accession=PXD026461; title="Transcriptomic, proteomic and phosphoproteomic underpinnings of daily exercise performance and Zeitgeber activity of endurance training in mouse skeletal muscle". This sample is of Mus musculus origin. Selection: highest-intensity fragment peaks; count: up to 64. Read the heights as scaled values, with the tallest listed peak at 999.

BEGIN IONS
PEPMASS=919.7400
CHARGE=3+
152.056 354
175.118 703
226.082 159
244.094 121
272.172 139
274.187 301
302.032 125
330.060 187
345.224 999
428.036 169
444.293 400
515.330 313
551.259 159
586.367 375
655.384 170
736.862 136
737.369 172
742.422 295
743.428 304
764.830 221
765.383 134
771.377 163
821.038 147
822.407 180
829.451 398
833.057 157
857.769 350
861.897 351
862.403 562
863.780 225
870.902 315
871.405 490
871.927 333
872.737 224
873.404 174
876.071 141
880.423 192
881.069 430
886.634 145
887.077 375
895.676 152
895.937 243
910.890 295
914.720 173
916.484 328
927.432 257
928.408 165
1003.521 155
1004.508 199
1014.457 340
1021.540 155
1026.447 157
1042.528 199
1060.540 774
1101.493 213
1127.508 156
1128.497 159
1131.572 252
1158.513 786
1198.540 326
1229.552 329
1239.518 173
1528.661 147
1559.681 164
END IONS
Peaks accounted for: y1+ at 175.118, internal-NE-H2O at 226.082, internal-NE at 244.094, y2+ at 274.187, y3+ at 345.224, y4+ at 444.293, y5+ at 515.330, y11++ at 551.259, y6+ at 586.367, y7-H3PO4+ at 655.384, y8-H3PO4+ at 742.422, b14++ at 764.830, b7+ at 765.383, y9-H3PO4+ at 829.451, prec-H3PO4+++ at 887.077, y10-H3PO4+ at 916.484, y9+ at 927.432, y11-H3PO4+ at 1003.521, y10+ at 1014.457, b9+ at 1026.447, y12-H3PO4+ at 1060.540, y11+ at 1101.493, b10+ at 1127.508, b10+ isotope at 1128.497, y13-H3PO4+ at 1131.572, y12+ at 1158.513, b11+ at 1198.540, y13+ at 1229.552, b14+ at 1528.661, y16+ at 1559.681
Suggested sequence: LKDSGTYTC(+57.02)TASNEAGSSSSS(+79.97)AAVAVR (90%) or LKDSGTYTC(+57.02)TASNEAGSSSS(+79.97)SAAVAVR (10%)
The peaks do not settle the modification site.
Mods: carbamidomethylation on C9 and phosphorylation on S21 | Molecular formula: C107H178N33O48PS | Theoretical neutral mass: 2756.1960 Da | Precursor error: +0.8 ppm | Organism: Mus musculus